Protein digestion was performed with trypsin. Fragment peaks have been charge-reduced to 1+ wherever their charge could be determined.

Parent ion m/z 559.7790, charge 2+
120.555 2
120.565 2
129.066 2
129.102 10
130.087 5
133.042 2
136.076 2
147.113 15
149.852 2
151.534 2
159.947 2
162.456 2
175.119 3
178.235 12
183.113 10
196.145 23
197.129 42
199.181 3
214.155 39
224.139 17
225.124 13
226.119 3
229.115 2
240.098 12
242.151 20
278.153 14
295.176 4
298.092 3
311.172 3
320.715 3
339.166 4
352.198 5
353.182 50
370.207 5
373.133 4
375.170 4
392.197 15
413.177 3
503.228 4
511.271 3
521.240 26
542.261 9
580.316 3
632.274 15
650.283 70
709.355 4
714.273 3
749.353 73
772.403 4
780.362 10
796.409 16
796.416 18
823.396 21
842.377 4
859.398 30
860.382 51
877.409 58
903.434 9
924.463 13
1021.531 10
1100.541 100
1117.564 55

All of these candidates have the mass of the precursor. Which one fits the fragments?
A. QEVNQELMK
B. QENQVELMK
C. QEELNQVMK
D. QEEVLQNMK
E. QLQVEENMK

E fits best.

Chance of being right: 99%
Ions assigned:
129.102  y1-H2O
130.087  y1-NH3
147.113  y1
214.155  a2
224.139  b2-H2O
225.124  b2-NH3
242.151  b2
278.153  y2
352.198  b3-H2O
353.182  b3-NH3
370.207  b3
373.133  int EEN
375.170  y3-NH3
392.197  y3
503.228  y4-H2O
521.240  y4
580.316  b5-H2O
632.274  y5-H2O
650.283  y5
709.355  b6-H2O
749.353  y6
823.396  b7-H2O
859.398  y7-H2O
860.382  y7-NH3
877.409  y7